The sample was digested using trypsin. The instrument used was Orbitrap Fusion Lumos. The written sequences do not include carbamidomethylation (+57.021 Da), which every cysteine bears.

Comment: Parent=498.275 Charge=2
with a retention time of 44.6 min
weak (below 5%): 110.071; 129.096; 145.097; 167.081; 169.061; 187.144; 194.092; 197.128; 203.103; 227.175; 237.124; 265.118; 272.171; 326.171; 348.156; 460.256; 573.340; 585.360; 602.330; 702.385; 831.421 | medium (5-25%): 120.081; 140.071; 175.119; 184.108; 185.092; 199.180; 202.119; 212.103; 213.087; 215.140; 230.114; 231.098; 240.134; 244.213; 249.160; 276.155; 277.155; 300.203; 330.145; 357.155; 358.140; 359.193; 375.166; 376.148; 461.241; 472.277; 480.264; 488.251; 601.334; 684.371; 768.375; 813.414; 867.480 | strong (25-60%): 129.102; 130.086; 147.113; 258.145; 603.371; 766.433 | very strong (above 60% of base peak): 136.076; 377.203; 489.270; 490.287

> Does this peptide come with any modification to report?
None.

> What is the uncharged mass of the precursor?
The neutral mass is 994.535 Da, from (m/z − 1.00728) × 2.

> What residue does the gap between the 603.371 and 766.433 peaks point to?
The gap equals 163.062 and corresponds to tyrosine (Y), which has a residue mass of 163.063.

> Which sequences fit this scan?
QTYLLTEK [0.99]

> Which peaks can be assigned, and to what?
mz,ion
147.113,y1 +K
276.155,y2 +E
377.203,y3 +T
490.287,y4 +L
603.371,y5 +L
766.433,y6 +Y
867.480,y7 +T
230.114,b2 +QT
129.102,y1-H2O
130.086,y1-NH3
258.145,y2-H2O
359.193,y3-H2O
472.277,y4-H2O
585.360,y5-H2O
212.103,b2-H2O
213.087,b2-NH3
375.166,b3-H2O
376.148,b3-NH3
488.251,b4-H2O
601.334,b5-H2O
702.385,b6-H2O
831.421,b7-H2O
202.119,a2
489.270,precursor-H2O^2
187.144,int(LT-CO)
197.128,int(LT-H2O)
199.180,int(LL-CO)
203.103,int(TE-CO)
215.140,int(LT)
227.175,int(LL)
231.098,int(TE)
237.124,int(TY-CO)
249.160,int(YL-CO)
265.118,int(TY)
277.155,int(YL)
136.076,Y immonium

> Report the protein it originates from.
Aminopeptidase (EHI_008380, C4M0L4), residues 487 to 494.

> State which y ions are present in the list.
y1, y2, y3, y4, y5, y6 and y7.